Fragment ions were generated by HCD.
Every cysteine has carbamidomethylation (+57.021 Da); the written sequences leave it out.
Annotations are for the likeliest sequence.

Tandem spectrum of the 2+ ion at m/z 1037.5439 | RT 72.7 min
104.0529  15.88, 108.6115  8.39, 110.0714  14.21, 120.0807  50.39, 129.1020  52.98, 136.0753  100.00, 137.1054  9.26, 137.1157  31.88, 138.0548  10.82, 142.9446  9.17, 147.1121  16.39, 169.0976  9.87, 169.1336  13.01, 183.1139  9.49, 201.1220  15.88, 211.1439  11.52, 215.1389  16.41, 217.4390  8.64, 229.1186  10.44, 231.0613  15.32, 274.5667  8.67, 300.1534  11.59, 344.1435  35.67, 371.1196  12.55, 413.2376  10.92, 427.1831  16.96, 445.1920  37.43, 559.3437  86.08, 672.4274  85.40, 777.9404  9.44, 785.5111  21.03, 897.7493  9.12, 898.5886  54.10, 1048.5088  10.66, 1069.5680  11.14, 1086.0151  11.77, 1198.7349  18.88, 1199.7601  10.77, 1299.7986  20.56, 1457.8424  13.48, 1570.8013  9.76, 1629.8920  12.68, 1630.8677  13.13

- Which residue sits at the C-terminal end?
  Lysine, K.

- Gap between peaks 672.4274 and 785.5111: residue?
  Between the peaks lies a gap of 113.0837, matching leucine or isoleucine (L/I), for which the residue mass is 113.0841.

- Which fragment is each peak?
  147.1121 → y1
559.3437 → y5
672.4274 → y6
785.5111 → y7
898.5886 → y8
1198.7349 → y11
1457.8424 → y14
1629.8920 → y16
231.0613 → b2
344.1435 → b3
445.1920 → b4
129.1020 → y1-18
777.9404 → y15-18^2
427.1831 → b4-18
201.1220 → internal DI-28
215.1389 → internal IT
229.1186 → internal DI
300.1534 → internal IGE
413.2376 → internal IIGE

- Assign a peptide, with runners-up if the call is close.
  DDITGDGTTSNVLIIGELLK
Confidence: 0.99

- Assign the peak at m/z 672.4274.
  For m/z 672.4274, the assignment is y6: the last 6 residues (IGELLK), charge 1+.

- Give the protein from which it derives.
  T-complex protein 1 subunit zeta (CCT6A, P40227), residues 85 to 104.

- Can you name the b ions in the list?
  b2, b3 and b4.

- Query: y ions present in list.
  y1, y5, y6, y7, y8, y11, y14 and y16.